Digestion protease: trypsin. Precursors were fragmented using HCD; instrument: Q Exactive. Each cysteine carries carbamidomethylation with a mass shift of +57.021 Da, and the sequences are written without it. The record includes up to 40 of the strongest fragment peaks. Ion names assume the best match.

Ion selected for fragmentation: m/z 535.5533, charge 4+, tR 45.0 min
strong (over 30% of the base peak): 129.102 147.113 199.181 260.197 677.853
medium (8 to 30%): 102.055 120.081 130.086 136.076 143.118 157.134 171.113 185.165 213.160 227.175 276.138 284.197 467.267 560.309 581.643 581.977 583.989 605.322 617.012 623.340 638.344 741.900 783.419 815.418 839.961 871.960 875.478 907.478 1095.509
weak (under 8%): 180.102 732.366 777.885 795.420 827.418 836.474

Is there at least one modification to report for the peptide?
Yes, the peptide carries oxidation on M6.

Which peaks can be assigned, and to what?
147.113 [y1+ +K], 260.197 [y2+ +L], 623.340 [y5+ +AYE], 677.853 [y11++], 741.900 [y12++ +K], 815.418 [y13++ +M[Oxidation]], 871.960 [y14++ +L], 581.643 [y14+++], 907.478 [y15++ +A], 605.322 [y15+++], 638.344 [y16+++ +V], 227.175 [b2+ +LI], 129.102 [y1-H2O+], 130.086 [y1-NH3+], 783.419 [y13-CH4SO++], 839.961 [y14-CH4SO++], 875.478 [y15-CH4SO++], 199.181 [a2+], 143.118 [int VA-CO], 171.113 [int VA], 185.165 [int IV-CO], 213.160 [int IV], 276.138 [int M[Oxidation]K], 284.197 [int IVA], 732.366 [int PSRLYD], 102.055 [E immonium], 136.076 [Y immonium], 581.977 [y14+++ isotope]

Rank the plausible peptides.
LIVALM[Oxidation]KPSRLYDAYELK
Chance of being right: 99%

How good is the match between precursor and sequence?
With a calculated m/z of 535.5525, the error comes to +1.5 ppm.

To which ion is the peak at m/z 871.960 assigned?
The peak at m/z 871.960 is assigned to y14++, which represents the last 14 residues (LMKPSRLYDAYELK), charge 2+.